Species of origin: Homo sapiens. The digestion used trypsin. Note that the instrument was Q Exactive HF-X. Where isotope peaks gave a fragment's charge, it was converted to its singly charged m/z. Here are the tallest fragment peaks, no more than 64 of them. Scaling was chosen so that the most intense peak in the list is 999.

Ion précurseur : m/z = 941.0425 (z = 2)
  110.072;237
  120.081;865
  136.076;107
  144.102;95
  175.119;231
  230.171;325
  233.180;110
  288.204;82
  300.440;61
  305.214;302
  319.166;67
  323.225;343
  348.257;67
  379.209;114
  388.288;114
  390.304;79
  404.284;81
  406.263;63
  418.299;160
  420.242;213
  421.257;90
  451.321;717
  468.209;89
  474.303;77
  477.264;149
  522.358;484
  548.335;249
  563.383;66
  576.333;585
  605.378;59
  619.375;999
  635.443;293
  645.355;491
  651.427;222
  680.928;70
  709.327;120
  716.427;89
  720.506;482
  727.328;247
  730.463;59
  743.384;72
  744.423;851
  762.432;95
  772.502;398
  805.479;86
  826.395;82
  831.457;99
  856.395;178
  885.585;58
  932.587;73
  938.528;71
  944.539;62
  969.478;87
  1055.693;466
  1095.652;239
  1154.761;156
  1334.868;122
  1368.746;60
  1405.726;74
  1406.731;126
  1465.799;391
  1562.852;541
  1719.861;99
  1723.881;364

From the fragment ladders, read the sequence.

Precursor: m/z 941.0425; charge: 2+; neutral mass: 1880.070 Da.

Beginning at water plus a proton (19.018), read the y ions from the C-terminus:
y1 451.321: +432.303 = K(+304.21)
y2 522.358: +71.037 = A
y3 635.443: +113.085 = L/I
y4 772.502: +137.059 = H
y5 885.585: +113.083 = L/I
y7 1055.693: +170.108 = perhaps A + V, or G + L/I (order unknown)
y8 1154.761: +99.068 = V
Intact peptide (MH+) less the final y ion: 726.32 = an unresolved gap

b series read N-terminus first; origin at a proton (1.007):
b1 420.242: +419.235 = D with the terminal +304.21
b2 477.264: +57.022 = G
b3 576.333: +99.069 = V
b4 727.328: +150.995 = C(+47.98)
b5 826.395: +99.067 = V

The steps fix (+304.21)-DGVC(+47.98)V<170.108>LHLAK(+304.21), where a mass stands for residues that they leave open. Mass does not tell L from I, so L stands for either.

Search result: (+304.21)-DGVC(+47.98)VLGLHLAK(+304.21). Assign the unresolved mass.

170.108 Da is LG, whose residues add up to 170.106.
Peptide mass: 1880.069 Da (calculated).

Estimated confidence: highly likely, 90%
Marked peaks: [(451.321, "y(1)"), (576.333, "b(3)"), (522.358, "y(2)"), (1055.693, "y(7)"), (772.502, "y(4)"), (305.214, "whole tag"), (635.443, "y(3)"), (548.335, "a(3)"), (727.328, "b(4)"), (110.072, "H immonium"), (420.242, "b(1)"), (1154.761, "y(8)"), (477.264, "b(2)"), (421.257, "int. LGLH"), (826.395, "b(5)"), (885.585, "y(5)")]